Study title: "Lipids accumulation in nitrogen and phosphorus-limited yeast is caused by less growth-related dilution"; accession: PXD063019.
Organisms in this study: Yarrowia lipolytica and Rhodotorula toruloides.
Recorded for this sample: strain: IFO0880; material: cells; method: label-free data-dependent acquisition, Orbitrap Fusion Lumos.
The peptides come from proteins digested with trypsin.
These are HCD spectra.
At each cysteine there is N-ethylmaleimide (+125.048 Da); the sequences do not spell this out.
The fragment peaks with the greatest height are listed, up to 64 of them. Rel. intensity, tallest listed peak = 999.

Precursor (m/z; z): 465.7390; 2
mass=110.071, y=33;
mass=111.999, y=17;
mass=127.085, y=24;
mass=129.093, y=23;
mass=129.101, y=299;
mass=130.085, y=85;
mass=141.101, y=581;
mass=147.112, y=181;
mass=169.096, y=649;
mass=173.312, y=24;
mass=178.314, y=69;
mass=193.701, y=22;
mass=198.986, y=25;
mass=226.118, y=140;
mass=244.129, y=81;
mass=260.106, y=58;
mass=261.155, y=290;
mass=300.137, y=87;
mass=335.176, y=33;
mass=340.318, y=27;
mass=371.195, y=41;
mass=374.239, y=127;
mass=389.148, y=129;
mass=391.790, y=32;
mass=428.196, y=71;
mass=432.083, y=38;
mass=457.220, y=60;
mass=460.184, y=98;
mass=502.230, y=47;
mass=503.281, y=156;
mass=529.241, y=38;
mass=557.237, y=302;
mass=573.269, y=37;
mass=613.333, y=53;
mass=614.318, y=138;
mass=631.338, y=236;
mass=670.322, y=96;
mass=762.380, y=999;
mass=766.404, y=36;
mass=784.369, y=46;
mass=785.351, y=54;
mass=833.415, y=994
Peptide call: PAMQEINK
Conf.: 99%
PTMs: none
Formula: C39H67N11O13S
Calculated monoisotopic mass: 929.4641 Da
Precursor error: -0.6 ppm
Matched intensity: 90%
Cleavages seen: 7 of 7
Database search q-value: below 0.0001
Annotated peaks:
y1-H2O	129.10
y1-NH3	130.09
a2	141.10
y1	147.11
b2	169.10
y2-NH3	244.13
internal MQ	260.11
y2	261.16
b3	300.14
y3	374.24
internal MQE	389.15
b4	428.20
parent-NH3^2	457.22
internal AMQE	460.18
internal MQEI	502.23
y4	503.28
a5	529.24
b5	557.24
y5-H2O	613.33
y5-NH3	614.32
y5	631.34
b6	670.32
y6	762.38
b7	784.37
y7	833.42